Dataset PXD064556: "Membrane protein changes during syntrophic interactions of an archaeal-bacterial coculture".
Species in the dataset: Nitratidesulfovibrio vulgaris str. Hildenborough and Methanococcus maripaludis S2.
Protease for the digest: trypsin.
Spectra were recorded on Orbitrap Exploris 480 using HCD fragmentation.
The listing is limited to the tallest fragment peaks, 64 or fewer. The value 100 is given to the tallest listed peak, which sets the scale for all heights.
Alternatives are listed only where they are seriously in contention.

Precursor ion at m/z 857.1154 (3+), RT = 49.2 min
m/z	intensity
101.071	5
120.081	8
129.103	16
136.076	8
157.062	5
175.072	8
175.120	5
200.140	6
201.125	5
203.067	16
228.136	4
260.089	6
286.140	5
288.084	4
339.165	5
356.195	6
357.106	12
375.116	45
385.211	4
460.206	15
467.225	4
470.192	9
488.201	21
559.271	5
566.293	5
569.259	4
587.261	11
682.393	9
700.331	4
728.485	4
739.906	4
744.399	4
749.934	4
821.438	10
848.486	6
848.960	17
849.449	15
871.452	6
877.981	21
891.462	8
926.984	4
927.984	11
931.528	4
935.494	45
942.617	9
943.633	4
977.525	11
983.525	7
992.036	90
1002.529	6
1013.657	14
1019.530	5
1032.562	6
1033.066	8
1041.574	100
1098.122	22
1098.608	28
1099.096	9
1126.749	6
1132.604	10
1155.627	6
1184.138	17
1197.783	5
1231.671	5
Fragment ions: 682.393 [y10(2+)]; 739.906 [y11(2+)]; 821.438 [y12(2+)]; 877.981 [y13(2+)]; 935.494 [y14(2+)]; 992.036 [y15(2+)]; 1041.574 [y16(2+)]; 1098.122 [y17(2+)]; 1155.627 [y18(2+)]; 1184.138 [y19(2+)]; 203.067 [b2]; 260.089 [b3]; 375.116 [b4]; 488.201 [b5]; 129.103 [y1-H2O]; 926.984 [y14-NH3(2+)]; 983.525 [y15-NH3(2+)]; 1032.562 [y16-H2O(2+)]; 1033.066 [y16-NH3(2+)]; 357.106 [b4-H2O]; 470.192 [b5-H2O]; 569.259 [b6-H2O]; 175.072 [a2]; 460.206 [a5]; 286.140 [internal GDI]; 288.084 [internal DGD]; 385.211 [internal GDIV]; 136.076 [immonium Y]
Candidate sequences: {"SDGDIVLDLYDEIRKLYREEK": "99%"}
Modified residues: none; Molecular formula: C113H181N29O39; Calculated mass: 2568.3071 Da; Precursor error: +6.7 ppm; Intensity explained: 66%; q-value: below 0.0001; Source protein: Formate dehydrogenase, alpha subunit, selenocysteine-containing (fdnG-2, Q728X0); Precursor neutral mass: 2568.324 Da